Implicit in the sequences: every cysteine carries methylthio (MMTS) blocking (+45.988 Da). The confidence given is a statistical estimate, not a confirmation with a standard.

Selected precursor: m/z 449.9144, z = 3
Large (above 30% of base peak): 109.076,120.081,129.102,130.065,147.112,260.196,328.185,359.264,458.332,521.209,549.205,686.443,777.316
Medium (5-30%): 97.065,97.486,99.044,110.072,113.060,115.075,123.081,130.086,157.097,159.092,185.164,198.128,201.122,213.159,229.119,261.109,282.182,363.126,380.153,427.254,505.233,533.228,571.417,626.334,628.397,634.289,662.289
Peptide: RCGWLDLVVLK
How sure: very strong, 99%
Chemical formula: C61H102N16O14S2
Mass error: +0.8 ppm
Explained intensity: 69%
Bonds covered: 8 of 10
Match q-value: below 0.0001
Neutral mass: 1346.721 Da
Residues the ladder does not order: R1-G3
Peak assignments:
- b4, 549.205
- a4, 521.209
- y6, 686.443
- DLV internal, 328.185
- b6, 777.316
- y2, 260.196
- y1-H2O, 129.102
- y3, 359.264
- y1, 147.112
- y4, 458.332
- LD-CO internal, 201.122
- LD internal, 229.119
- b3, 363.126
- y5, 571.417
- y1-NH3, 130.086
- LV internal, 213.159
- DLVV internal, 427.254
- LV-CO internal, 185.164
- b5, 662.289
- immonium W, 159.092
- b6-H2O²⁺, 380.153
- a5, 634.289

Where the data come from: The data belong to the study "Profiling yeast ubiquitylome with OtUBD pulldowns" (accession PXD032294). Taxonomy: Saccharomyces cerevisiae. The sample: material: whole cell lysate, affinity pulldown eluate; medium: YPD; time: mid-exponential phase. The enzyme used for digestion was trypsin. Instrument | Q Exactive.